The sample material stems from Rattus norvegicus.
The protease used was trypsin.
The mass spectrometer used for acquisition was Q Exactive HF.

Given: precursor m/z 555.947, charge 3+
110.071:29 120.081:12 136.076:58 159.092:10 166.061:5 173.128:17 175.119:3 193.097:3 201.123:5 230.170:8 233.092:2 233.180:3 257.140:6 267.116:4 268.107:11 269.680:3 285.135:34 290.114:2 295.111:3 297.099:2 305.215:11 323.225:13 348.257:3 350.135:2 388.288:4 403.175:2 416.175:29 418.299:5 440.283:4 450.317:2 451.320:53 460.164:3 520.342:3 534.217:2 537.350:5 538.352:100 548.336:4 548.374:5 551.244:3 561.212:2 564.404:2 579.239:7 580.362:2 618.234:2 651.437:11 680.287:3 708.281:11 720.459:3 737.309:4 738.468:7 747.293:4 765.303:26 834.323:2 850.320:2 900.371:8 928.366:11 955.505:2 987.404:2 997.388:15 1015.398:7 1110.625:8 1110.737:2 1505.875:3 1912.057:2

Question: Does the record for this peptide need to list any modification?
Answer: Yes (a TMTpro tag on K11).

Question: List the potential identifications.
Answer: FHMYEGYSLSK[TMTpro]
Probability: 99%

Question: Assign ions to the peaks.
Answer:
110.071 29 Imm-H
120.081 12 Imm-F
136.076 58 Imm-Y
159.092 10 ?
166.061 5 ?
173.128 17 SL-CO internal
175.119 3 ?
193.097 3 ?
201.123 5 SL internal
230.170 8 ?
233.092 2 ?
233.180 3 ?
257.140 6 a2
267.116 4 MY-CO internal
268.107 11 ?
269.680 3 y2^2
285.135 34 b2
290.114 2 ?
295.111 3 MY internal
297.099 2 ?
305.215 11 intact tag
323.225 13 ?
348.257 3 ?
350.135 2 YEG internal
388.288 4 ?
403.175 2 ?
416.175 29 b3
418.299 5 ?
440.283 4 ?
450.317 2 ?
451.320 53 y1
460.164 3 ?
520.342 3 y2-H2O
534.217 2 ?
537.350 5 ?
538.352 100 y2
548.336 4 ?
548.374 5 ?
551.244 3 a4
561.212 2 HMYE internal
564.404 2 ?
579.239 7 b4
580.362 2 ?
618.234 2 ?
651.437 11 y3
680.287 3 a5
708.281 11 b5
720.459 3 y4-H2O
737.309 4 a6
738.468 7 y4
747.293 4 b6-H2O
765.303 26 b6
834.323 2 ?
850.320 2 ?
900.371 8 a7
928.366 11 b7
955.505 2 ?
987.404 2 a8
997.388 15 b8-H2O
1015.398 7 b8
1110.625 8 ?
1110.737 2 ?
1505.875 3 ?
1912.057 2 ?

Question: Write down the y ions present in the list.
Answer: y1, y2, y3 and y4.

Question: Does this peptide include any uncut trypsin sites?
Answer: Zero missed sites.

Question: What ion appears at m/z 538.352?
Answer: Ion: y2. m/z: 538.352. Corresponds to the last 2 residues (SK), charge 1+.